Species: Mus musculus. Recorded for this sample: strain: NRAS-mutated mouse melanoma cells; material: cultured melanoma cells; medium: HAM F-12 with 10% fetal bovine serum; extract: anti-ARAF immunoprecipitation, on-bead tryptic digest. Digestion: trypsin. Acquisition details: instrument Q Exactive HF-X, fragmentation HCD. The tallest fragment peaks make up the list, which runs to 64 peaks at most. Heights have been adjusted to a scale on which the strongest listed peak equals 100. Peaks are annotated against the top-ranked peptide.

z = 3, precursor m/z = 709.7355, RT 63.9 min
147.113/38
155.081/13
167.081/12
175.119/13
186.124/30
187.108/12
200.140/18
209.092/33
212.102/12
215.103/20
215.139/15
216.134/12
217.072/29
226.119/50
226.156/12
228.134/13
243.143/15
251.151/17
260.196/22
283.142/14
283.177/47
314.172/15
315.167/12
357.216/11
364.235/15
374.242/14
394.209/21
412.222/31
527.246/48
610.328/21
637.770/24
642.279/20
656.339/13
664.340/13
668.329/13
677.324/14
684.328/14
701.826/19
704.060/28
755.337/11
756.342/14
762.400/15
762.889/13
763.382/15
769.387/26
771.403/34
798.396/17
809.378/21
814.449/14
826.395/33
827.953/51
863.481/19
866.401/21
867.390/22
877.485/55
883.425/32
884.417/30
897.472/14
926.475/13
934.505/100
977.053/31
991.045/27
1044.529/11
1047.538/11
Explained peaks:
ion	m/z
y1	147.113
y2	260.196
y3-NH3	357.216
y3	374.242
b11++	664.340
parent-NH3+++	704.060
b13-H2O++	762.400
b13-NH3++	762.889
b13++	771.403
b14++	827.953
b15++	877.485
b16++	934.505
y17-H2O++	977.053
b17++	991.045
ID: RWSIVSSPEREITLVNLK (very likely)
Modifications: none | Elemental formula: C95H159N27O28 | Calculated mass: 2126.1848 Da | Mass error: -0.1 ppm | Share of listed intensity explained: 31% | Cleavages seen: 6 of 17 | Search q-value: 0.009 | Protein: Tyrosine-protein phosphatase non-receptor type 13 (Ptpn13, Q64512) | Precursor neutral mass: 2126.185 Da